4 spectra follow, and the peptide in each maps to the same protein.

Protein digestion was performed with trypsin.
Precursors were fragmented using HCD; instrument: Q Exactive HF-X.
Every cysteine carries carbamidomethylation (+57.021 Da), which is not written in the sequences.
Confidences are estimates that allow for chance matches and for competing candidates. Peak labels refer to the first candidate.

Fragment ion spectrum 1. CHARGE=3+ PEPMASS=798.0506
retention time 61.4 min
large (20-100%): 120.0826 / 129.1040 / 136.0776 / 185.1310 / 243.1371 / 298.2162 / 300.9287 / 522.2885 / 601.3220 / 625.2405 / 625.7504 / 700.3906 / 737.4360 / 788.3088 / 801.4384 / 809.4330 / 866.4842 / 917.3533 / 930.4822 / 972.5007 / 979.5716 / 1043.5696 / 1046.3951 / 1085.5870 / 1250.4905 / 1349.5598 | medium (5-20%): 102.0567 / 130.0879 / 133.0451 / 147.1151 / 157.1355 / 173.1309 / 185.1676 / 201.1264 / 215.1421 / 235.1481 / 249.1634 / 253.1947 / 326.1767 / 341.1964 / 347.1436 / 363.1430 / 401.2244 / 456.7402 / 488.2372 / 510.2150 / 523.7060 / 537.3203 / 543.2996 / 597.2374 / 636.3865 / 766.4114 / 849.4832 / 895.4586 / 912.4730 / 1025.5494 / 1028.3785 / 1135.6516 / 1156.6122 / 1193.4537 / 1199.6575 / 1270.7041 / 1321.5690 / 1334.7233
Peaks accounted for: 102.0567: E immonium; 120.0826: F immonium; 129.1040: y1-H2O; 130.0879: y1-NH3; 136.0776: Y immonium; 147.1151: y1; 173.1309: internal-TV-CO; 201.1264: internal-TV; 215.1421: internal-LE-CO; 243.1371: internal-LE; 341.1964: y3; 363.1430: b3; 401.2244: y7++; 456.7402: y8-H2O++; 488.2372: y4; 510.2150: b4; 522.2885: y9++; 523.7060: b8++; 537.3203: y5-CH4SO; 597.2374: b9++; 601.3220: y5; 625.2405: b5; 625.7504: b10++; 636.3865: y6-CH4SO; 700.3906: y6; 737.4360: y7-CH4SO; 788.3088: b6; 801.4384: y7; 866.4842: y8-CH4SO; 912.4730: y8-H2O; 917.3533: b7; 930.4822: y8; 979.5716: y9-CH4SO; 1025.5494: y9-H2O; 1028.3785: b8-H2O; 1043.5696: y9; 1046.3951: b8; 1193.4537: b9; 1199.6575: y11; 1250.4905: b10; 1321.5690: a11; 1349.5598: b11
Suggested sequence: [Gln->pyro-Glu]-QNHFDYEEFGVLETVIM[Oxidation]GHK
Estimated confidence: high, 99%

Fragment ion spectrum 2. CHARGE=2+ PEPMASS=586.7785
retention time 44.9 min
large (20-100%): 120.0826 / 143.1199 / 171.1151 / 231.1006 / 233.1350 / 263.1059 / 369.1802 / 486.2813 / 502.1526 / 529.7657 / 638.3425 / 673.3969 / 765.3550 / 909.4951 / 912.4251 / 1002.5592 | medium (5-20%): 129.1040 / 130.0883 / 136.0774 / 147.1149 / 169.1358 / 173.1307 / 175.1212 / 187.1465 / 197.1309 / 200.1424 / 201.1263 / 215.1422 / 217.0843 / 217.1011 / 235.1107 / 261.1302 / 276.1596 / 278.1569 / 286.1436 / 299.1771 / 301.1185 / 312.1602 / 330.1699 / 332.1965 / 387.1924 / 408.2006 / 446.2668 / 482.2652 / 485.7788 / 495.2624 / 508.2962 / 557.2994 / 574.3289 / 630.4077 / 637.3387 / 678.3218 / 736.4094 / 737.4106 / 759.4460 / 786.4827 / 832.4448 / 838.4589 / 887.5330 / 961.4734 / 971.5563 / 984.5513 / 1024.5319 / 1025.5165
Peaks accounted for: 120.0826: F immonium; 129.1040: y1-H2O; 130.0883: y1-NH3; 147.1149: y1; 197.1309: b2-CH4SO; 233.1350: a2; 261.1302: b2; 278.1569: y2; 408.2006: b3; 678.3218: y6; 765.3550: y7; 912.4251: y8; 1025.5165: y9
Suggested sequence: M[Oxidation]LFSGEDVMK
Estimated confidence: high, 99%

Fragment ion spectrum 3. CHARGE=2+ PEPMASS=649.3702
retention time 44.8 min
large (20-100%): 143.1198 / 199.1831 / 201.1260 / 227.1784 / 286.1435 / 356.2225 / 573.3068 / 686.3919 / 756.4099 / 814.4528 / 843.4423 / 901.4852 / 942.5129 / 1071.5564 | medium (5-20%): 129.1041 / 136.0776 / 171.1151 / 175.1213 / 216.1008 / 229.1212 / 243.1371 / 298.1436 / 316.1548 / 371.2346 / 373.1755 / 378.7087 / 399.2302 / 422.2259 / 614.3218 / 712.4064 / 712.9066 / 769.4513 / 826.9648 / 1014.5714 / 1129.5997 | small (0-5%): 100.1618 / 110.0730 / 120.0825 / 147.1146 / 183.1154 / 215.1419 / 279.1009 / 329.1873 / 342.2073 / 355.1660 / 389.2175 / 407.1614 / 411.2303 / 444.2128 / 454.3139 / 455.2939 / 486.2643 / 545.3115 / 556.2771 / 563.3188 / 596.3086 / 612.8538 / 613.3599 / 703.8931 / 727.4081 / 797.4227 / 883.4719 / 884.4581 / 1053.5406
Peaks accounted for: 175.1213: y1; 199.1831: a2; 227.1784: b2; 298.1436: internal-EVS-H2O; 316.1548: internal-EVS; 342.2073: internal-IEV; 356.2225: b3; 378.7087: y7++; 389.2175: y3; 422.2259: y8++; 455.2939: b4; 545.3115: y5; 756.4099: y7; 843.4423: y8; 942.5129: y9; 1053.5406: y10-H2O; 1071.5564: y10
Suggested sequence: IIEVSPNGVVDR
Estimated confidence: high, 99%
Likely co-fragmented peptide: GIDISQIPATER, charge 2, m/z 650.36; its peaks: 171.1151: b2; 286.1435: b3; 399.2302: b4; 486.2643: b5; 573.3068: y5; 614.3218: b6; 686.3919: y6; 727.4081: b7; 814.4528: y7; 901.4852: y8; 1014.5714: y9; 1129.5997: y10

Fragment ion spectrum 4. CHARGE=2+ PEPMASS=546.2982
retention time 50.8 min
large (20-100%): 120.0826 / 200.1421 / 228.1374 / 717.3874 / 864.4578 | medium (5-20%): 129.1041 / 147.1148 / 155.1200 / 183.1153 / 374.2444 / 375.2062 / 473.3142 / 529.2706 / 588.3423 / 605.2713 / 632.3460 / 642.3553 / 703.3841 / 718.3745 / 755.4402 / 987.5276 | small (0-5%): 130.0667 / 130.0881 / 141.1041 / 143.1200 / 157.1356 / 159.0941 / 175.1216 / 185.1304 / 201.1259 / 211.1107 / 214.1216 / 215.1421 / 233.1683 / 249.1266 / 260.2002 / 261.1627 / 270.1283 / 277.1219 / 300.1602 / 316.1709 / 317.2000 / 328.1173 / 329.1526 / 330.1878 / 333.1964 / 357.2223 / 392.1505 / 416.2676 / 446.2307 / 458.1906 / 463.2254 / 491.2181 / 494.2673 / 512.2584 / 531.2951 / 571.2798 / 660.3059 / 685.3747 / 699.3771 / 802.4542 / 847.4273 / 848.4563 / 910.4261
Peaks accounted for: 120.0826: F immonium; 129.1041: y1-H2O; 130.0881: y1-NH3; 147.1148: y1; 200.1421: a2; 211.1107: b2-NH3; 214.1216: internal-VN; 228.1374: b2; 233.1683: internal-LF-CO; 249.1266: internal-FE-CO; 260.2002: y2; 261.1627: internal-LF; 277.1219: internal-FE; 329.1526: internal-DVN; 374.2444: y3; 375.2062: b3; 392.1505: internal-FED; 458.1906: internal-EDVN; 473.3142: y4; 491.2181: internal-FEDV; 588.3423: y5; 699.3771: y6-H2O; 717.3874: y6; 847.4273: y7-NH3; 864.4578: y7
Suggested sequence: NLFEDVNIK
Estimated confidence: high, 99%

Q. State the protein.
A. ATP-binding cassette domain-containing protein (RAK27_02555, A0AAW9JV58, Carnobacterium maltaromaticum).

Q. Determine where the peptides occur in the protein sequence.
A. NLFEDVNIK (15-23), QNHFDYEEFGVLETVIMGHK (71-90), MLFSGEDVMK (427-436), IIEVSPNGVVDR (507-518).

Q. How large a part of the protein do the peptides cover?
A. Residue count: 51 covered of 542 total (9%).